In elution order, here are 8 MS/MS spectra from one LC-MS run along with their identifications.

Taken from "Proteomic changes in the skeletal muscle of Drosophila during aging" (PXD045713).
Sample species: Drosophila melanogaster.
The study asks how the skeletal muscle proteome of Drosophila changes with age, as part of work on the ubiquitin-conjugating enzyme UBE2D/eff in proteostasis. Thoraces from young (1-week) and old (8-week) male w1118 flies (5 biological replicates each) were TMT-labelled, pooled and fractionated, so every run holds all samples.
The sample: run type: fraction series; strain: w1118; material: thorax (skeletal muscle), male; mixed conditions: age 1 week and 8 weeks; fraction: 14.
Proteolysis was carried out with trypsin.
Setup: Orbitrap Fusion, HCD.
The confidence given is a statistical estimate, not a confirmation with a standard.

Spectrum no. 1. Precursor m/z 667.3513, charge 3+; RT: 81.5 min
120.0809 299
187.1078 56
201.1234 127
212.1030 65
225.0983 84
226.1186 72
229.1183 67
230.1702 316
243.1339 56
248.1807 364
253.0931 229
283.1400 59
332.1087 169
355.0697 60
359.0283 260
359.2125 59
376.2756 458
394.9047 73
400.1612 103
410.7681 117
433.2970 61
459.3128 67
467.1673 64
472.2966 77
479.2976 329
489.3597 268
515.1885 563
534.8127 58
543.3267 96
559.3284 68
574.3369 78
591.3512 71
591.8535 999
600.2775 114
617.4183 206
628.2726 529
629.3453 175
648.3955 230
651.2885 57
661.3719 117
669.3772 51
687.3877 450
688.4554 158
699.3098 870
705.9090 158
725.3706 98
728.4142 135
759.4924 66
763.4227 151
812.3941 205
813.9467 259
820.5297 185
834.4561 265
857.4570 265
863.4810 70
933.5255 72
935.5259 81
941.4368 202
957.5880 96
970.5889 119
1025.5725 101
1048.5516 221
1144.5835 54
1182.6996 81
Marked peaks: [(376.2756, "y1"), (725.3706, "y4"), (629.3453, "b4"), (728.4142, "b5"), (857.4570, "b6"), (459.3128, "y2-CH4SO"), (574.3369, "y3-CH4SO"), (661.3719, "y4-CH4SO"), (1144.5835, "b9-H2O"), (120.0809, "immonium F"), (230.1702, "whole tag")]
Candidate sequences:
1. (tmt)-NEGVVEFASLSDM(ox)K(tmt) (strong)
Modifications: a TMT 6/10/11-plex tag on the N-terminus, oxidation on M13 and a TMT 6/10/11-plex tag on K14 | Calculated monoisotopic mass: 1999.0338 Da | Explained intensity: 18% | Protein's organism: Drosophila melanogaster | Precursor neutral mass: 1999.032 Da

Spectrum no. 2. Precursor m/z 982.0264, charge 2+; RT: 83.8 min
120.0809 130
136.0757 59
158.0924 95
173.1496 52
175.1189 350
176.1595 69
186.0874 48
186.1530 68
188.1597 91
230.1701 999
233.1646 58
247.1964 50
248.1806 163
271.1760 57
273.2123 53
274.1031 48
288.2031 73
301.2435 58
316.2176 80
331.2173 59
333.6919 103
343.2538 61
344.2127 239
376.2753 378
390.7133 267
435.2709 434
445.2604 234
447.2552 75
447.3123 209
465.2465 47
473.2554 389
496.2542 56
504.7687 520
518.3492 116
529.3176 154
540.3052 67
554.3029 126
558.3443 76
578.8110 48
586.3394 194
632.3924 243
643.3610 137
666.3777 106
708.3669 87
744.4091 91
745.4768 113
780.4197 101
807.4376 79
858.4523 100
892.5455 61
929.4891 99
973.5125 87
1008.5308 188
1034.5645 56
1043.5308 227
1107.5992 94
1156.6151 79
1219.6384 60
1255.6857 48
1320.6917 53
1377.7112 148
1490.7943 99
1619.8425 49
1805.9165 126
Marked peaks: [(175.1189, "y1"), (288.2031, "y2"), (435.2709, "y3"), (708.3669, "y6"), (807.4376, "y7"), (1034.5645, "y9"), (1219.6384, "y11"), (1320.6917, "y12"), (1377.7112, "y13"), (1490.7943, "y14"), (1619.8425, "y15"), (344.2127, "b1"), (473.2554, "b2"), (586.3394, "b3"), (643.3610, "b4"), (744.4091, "b5"), (858.4523, "b6"), (929.4891, "b7"), (1043.5308, "b8"), (1156.6151, "b9"), (1255.6857, "b10"), (158.0924, "y1-NH3"), (271.1760, "y2-NH3"), (316.2176, "a1"), (445.2604, "a2"), (558.3443, "a3"), (973.5125, "precursor-NH3²⁺"), (186.0874, "internal NA"), (274.1031, "internal SAD"), (120.0809, "immonium F"), (230.1701, "whole tag")]
Candidate sequences:
1. (tmt)-NELGTNANIVSADFIR (very strong)
Modifications: a TMT 6/10/11-plex tag on the N-terminus | Calculated monoisotopic mass: 1962.0373 Da | Explained intensity: 55% | Protein's organism: Drosophila melanogaster | Precursor neutral mass: 1962.038 Da

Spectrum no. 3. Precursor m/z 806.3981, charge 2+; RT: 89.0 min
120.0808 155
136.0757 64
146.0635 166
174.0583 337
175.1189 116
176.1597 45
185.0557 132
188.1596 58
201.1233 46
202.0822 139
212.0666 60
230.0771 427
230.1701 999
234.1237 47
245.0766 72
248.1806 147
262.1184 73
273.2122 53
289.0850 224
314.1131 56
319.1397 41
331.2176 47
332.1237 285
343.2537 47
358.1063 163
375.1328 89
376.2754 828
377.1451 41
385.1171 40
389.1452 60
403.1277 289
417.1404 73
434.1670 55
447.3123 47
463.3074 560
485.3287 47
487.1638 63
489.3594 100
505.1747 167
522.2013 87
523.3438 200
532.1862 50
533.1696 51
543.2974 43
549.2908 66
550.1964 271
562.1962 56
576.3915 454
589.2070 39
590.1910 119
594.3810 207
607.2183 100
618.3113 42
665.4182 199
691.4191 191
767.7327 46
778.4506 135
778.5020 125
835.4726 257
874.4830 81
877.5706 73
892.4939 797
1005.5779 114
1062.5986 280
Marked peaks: [(376.2754, "y1"), (463.3074, "y2"), (576.3915, "y3"), (691.4191, "y4"), (778.4506, "y5"), (835.4726, "y6"), (892.4939, "y7"), (1005.5779, "y8"), (1062.5986, "y9"), (174.0583, "b1"), (289.0850, "b2"), (403.1277, "b3"), (550.1964, "b4"), (607.2183, "b5"), (874.4830, "y7-H2O"), (385.1171, "b3-H2O"), (532.1862, "b4-H2O"), (533.1696, "b4-NH3"), (589.2070, "b5-H2O"), (590.1910, "b5-NH3"), (146.0635, "a1"), (375.1328, "a3"), (522.2013, "a4"), (201.1233, "internal LS"), (202.0822, "internal GGS"), (230.0771, "internal DN"), (234.1237, "internal NF-CO"), (262.1184, "internal NF"), (319.1397, "internal NFG"), (377.1451, "internal DNF"), (434.1670, "internal DNFG"), (120.0808, "immonium F"), (230.1701, "whole tag")]
Candidate sequences:
1. (ac)-MDNFGLGGSDLSK(tmt) (very strong)
Modifications: acetylation on the N-terminus and a TMT 6/10/11-plex tag on K13 | Calculated monoisotopic mass: 1610.7813 Da | Explained intensity: 72% | Protein's organism: Drosophila melanogaster | Precursor neutral mass: 1610.782 Da

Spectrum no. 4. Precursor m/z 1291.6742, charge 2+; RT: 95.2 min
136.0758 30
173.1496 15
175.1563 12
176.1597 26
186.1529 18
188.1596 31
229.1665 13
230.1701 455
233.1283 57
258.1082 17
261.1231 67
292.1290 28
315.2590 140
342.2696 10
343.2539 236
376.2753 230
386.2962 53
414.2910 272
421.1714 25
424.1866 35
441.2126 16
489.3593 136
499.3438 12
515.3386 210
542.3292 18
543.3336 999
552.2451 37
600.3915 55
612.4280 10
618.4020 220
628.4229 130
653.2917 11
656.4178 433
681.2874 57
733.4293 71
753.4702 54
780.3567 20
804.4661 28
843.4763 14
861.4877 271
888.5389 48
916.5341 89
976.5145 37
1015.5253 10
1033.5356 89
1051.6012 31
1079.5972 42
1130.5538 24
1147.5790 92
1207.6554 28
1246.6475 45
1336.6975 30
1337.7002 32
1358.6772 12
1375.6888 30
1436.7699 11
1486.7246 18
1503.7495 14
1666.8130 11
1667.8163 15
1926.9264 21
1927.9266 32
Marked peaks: [(376.2753, "y1"), (489.3593, "y2"), (618.4020, "y3"), (733.4293, "y4"), (804.4661, "y5"), (861.4877, "y6"), (976.5145, "y7"), (1033.5356, "y8"), (1147.5790, "y9"), (1246.6475, "y10"), (1375.6888, "y11"), (1503.7495, "y12"), (1666.8130, "y13"), (1926.9264, "y15"), (343.2539, "b1"), (414.2910, "b2"), (543.3336, "b3"), (656.4178, "b4"), (753.4702, "b5"), (916.5341, "b6"), (1079.5972, "b7"), (1207.6554, "b8"), (1336.6975, "b9"), (600.3915, "y3-H2O"), (843.4763, "y6-H2O"), (1015.5253, "y8-H2O"), (1130.5538, "y9-NH3"), (1486.7246, "y12-NH3"), (315.2590, "a1"), (386.2962, "a2"), (515.3386, "a3"), (628.4229, "a4"), (888.5389, "a6"), (1051.6012, "a7"), (233.1283, "internal PY-CO"), (258.1082, "internal QE"), (261.1231, "internal PY"), (292.1290, "internal YQ"), (421.1714, "internal YQE"), (424.1866, "internal PYY"), (552.2451, "internal PYYQ"), (681.2874, "internal PYYQE"), (780.3567, "internal PYYQEV"), (136.0758, "immonium Y"), (230.1701, "whole tag"), (1337.7002, "b9 iso1"), (1667.8163, "y13 iso1"), (1927.9266, "y15 iso1")]
Candidate sequences:
1. (tmt)-LAELPYYQEVNGDGADELK(tmt) (very strong)
Modifications: a TMT 6/10/11-plex tag on the N-terminus and a TMT 6/10/11-plex tag on K19 | Calculated monoisotopic mass: 2581.3317 Da | Explained intensity: 96% | Precursor neutral mass: 2581.334 Da

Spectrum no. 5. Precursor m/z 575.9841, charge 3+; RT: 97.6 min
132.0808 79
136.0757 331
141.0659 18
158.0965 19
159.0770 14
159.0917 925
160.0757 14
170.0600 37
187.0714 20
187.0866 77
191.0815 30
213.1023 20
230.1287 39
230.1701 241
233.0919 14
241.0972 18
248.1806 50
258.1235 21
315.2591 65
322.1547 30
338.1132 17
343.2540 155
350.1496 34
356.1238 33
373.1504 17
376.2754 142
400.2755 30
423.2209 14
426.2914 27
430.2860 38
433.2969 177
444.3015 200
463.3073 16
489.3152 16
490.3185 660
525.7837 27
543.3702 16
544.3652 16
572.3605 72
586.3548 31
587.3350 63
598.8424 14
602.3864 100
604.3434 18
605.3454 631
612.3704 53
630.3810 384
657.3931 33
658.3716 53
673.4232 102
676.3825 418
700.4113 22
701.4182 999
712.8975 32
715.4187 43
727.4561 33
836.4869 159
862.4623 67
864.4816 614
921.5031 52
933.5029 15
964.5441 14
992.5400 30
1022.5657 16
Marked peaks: [(376.2754, "y1"), (433.2969, "y2"), (490.3185, "y3"), (605.3454, "y4"), (676.3825, "y5"), (862.4623, "y6"), (343.2540, "b1"), (444.3015, "b2"), (630.3810, "b3"), (701.4182, "b4"), (864.4816, "b5"), (587.3350, "y4-H2O"), (658.3716, "y5-H2O"), (423.2209, "y6-NH3²⁺"), (426.2914, "b2-H2O"), (612.3704, "b3-H2O"), (315.2591, "a1"), (602.3864, "a3"), (673.4232, "a4"), (836.4869, "a5"), (159.0770, "internal AD-CO"), (187.0714, "internal AD"), (230.1287, "internal WA-CO"), (258.1235, "internal WA"), (322.1547, "internal YW-CO"), (350.1496, "internal YW"), (373.1504, "internal WAD"), (136.0757, "immonium Y"), (159.0917, "immonium W"), (230.1701, "whole tag")]
Candidate sequences:
1. (tmt)-ITWAYWADGGK(tmt) (very strong)
Modifications: a TMT 6/10/11-plex tag on the N-terminus and a TMT 6/10/11-plex tag on K11 | Calculated monoisotopic mass: 1724.9292 Da | Explained intensity: 87% | Protein's organism: Drosophila melanogaster | Precursor neutral mass: 1724.930 Da

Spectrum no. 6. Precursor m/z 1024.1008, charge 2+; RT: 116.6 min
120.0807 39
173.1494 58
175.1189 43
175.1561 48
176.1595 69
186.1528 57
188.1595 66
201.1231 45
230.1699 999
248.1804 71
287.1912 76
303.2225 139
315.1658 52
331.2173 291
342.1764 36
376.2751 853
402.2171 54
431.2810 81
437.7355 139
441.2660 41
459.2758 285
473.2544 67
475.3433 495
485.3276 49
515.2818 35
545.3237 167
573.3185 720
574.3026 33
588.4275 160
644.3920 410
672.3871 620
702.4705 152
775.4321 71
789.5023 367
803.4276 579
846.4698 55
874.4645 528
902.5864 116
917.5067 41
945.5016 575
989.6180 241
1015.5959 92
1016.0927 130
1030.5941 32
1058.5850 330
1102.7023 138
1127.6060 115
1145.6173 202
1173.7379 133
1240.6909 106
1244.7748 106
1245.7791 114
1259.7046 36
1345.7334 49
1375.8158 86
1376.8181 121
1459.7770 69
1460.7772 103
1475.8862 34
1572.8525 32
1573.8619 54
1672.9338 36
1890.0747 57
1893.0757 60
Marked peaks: [(376.2751, "y1"), (475.3433, "y2"), (588.4275, "y3"), (702.4705, "y4"), (789.5023, "y5"), (902.5864, "y6"), (989.6180, "y7"), (1102.7023, "y8"), (1173.7379, "y9"), (1244.7748, "y10"), (1375.8158, "y11"), (331.2173, "b1"), (459.2758, "b2"), (573.3185, "b3"), (672.3871, "b4"), (803.4276, "b5"), (874.4645, "b6"), (945.5016, "b7"), (1058.5850, "b8"), (1145.6173, "b9"), (1345.7334, "b11"), (1459.7770, "b12"), (1572.8525, "b13"), (441.2660, "b2-H2O"), (1127.6060, "b9-H2O"), (1240.6909, "b10-H2O"), (303.2225, "a1"), (431.2810, "a2"), (545.3237, "a3"), (644.3920, "a4"), (775.4321, "a5"), (846.4698, "a6"), (917.5067, "a7"), (1030.5941, "a8"), (1015.5959, "precursor-NH3²⁺"), (201.1231, "internal LS"), (315.1658, "internal ISN"), (342.1764, "internal QNV"), (230.1699, "whole tag"), (1016.0927, "precursor-NH3²⁺ iso1"), (1245.7791, "y10 iso1"), (1376.8181, "y11 iso1"), (1460.7772, "b12 iso1"), (1573.8619, "b13 iso1")]
Candidate sequences:
1. (tmt)-TQNVMAALSISNIVK(tmt) (very strong)
Modifications: a TMT 6/10/11-plex tag on the N-terminus and a TMT 6/10/11-plex tag on K15 | Calculated monoisotopic mass: 2046.1913 Da | Explained intensity: 90% | Protein's organism: Drosophila melanogaster | Precursor neutral mass: 2046.187 Da

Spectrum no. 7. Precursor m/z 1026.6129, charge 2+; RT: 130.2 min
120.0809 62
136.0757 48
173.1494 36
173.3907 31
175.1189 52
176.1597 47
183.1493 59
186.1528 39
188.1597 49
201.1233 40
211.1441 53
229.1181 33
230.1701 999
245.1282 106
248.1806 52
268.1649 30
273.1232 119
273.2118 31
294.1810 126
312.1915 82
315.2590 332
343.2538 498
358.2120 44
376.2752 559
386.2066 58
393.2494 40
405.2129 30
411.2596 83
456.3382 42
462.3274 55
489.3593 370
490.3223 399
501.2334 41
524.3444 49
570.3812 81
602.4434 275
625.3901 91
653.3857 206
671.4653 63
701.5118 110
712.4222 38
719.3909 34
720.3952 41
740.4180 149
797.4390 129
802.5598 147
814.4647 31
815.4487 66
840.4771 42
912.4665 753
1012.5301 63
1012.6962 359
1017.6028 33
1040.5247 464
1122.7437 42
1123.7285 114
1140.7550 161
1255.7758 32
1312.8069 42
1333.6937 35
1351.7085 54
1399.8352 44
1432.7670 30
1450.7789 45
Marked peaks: [(376.2752, "y1"), (489.3593, "y2"), (602.4434, "y3"), (701.5118, "y4"), (802.5598, "y5"), (1012.6962, "y7"), (1140.7550, "y8"), (1255.7758, "y9"), (1312.8069, "y10"), (1399.8352, "y11"), (343.2538, "b1"), (490.3223, "b2"), (653.3857, "b3"), (740.4180, "b4"), (797.4390, "b5"), (912.4665, "b6"), (1040.5247, "b7"), (1351.7085, "b10"), (1450.7789, "b11"), (1122.7437, "y8-H2O"), (1123.7285, "y8-NH3"), (1333.6937, "b10-H2O"), (1432.7670, "b11-H2O"), (315.2590, "a1"), (462.3274, "a2"), (625.3901, "a3"), (712.4222, "a4"), (1012.5301, "a7"), (1017.6028, "precursor-H2O²⁺"), (183.1493, "internal PL-CO"), (201.1233, "internal TV"), (211.1441, "internal PL"), (294.1810, "internal PLT-H2O"), (312.1915, "internal PLT"), (411.2596, "internal PLTV"), (524.3444, "internal PLTVI"), (120.0809, "immonium F"), (136.0757, "immonium Y"), (230.1701, "whole tag")]
Candidate sequences:
1. (tmt)-IFYSGDQPLTVILK(tmt) (very strong)
Modifications: a TMT 6/10/11-plex tag on the N-terminus and a TMT 6/10/11-plex tag on K14 | Calculated monoisotopic mass: 2051.2073 Da | Explained intensity: 85% | Protein's organism: Drosophila melanogaster | Precursor neutral mass: 2051.211 Da

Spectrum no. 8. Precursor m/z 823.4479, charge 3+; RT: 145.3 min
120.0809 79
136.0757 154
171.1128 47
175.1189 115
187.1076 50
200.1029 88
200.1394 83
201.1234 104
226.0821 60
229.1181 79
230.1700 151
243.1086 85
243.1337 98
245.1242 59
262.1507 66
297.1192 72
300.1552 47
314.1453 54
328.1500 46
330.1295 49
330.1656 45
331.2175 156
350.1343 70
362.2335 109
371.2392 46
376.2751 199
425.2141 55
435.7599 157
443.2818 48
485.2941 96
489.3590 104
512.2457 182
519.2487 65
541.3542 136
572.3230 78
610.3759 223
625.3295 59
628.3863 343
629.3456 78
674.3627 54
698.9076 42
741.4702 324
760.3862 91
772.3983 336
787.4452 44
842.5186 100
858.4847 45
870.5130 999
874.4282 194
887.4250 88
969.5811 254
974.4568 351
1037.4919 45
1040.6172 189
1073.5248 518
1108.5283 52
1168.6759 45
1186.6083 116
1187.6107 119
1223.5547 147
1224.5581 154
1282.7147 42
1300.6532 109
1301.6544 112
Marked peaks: [(175.1189, "y1"), (262.1507, "y2"), (425.2141, "y3"), (512.2457, "y4"), (625.3295, "y5"), (772.3983, "y6"), (887.4250, "y7"), (974.4568, "y8"), (1073.5248, "y9"), (1186.6083, "y10"), (1300.6532, "y11"), (331.2175, "b1"), (541.3542, "b3"), (628.3863, "b4"), (741.4702, "b5"), (870.5130, "b6"), (969.5811, "b7"), (1040.6172, "b8"), (1168.6759, "b9"), (1282.7147, "b10"), (245.1242, "y2-NH3"), (610.3759, "b4-H2O"), (842.5186, "a6"), (171.1128, "internal VA"), (187.1076, "internal VS"), (200.1029, "internal AQ"), (201.1234, "internal LS"), (229.1181, "internal EV"), (243.1086, "internal QN"), (243.1337, "internal LE"), (300.1552, "internal EVA"), (314.1453, "internal AQN"), (330.1656, "internal SLE"), (350.1343, "internal SDF"), (120.0809, "immonium F"), (136.0757, "immonium Y"), (230.1700, "whole tag"), (1187.6107, "y10 iso1"), (1301.6544, "y11 iso1")]
Candidate sequences:
1. (tmt)-TPLSLEVAQNIVSDFISYSR (very strong)
Modifications: a TMT 6/10/11-plex tag on the N-terminus | Calculated monoisotopic mass: 2467.3161 Da | Explained intensity: 74% | Protein's organism: Drosophila melanogaster | Precursor neutral mass: 2467.322 Da